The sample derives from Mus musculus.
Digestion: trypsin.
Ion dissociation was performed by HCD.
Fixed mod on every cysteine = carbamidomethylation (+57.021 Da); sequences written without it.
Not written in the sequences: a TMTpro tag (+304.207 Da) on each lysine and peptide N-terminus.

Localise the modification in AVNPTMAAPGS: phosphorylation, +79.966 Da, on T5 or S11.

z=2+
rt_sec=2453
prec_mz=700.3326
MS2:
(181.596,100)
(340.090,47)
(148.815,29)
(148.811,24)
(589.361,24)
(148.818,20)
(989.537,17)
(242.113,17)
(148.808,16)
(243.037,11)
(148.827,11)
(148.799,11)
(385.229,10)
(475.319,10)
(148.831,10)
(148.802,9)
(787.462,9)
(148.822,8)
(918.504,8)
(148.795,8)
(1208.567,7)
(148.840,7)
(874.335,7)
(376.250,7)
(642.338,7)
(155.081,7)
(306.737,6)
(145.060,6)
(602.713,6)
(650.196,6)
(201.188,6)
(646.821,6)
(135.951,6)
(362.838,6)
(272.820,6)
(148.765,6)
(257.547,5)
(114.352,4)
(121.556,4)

Modification at S11 explains y2 at 243.037, y3 at 340.090 and b7 at 989.537; modification at T5 does not. The modified residue is S11: AVNPTMAAPGS[+79.9663].

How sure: confident
Explained peaks: 145.060 is y2-H3PO4 | 242.113 is y3-H3PO4 | 243.037 is y2 | 340.090 is y3 | 376.250 is b1 | 475.319 is b2 | 589.361 is b3 | 787.462 is b5 | 918.504 is b6 | 989.537 is b7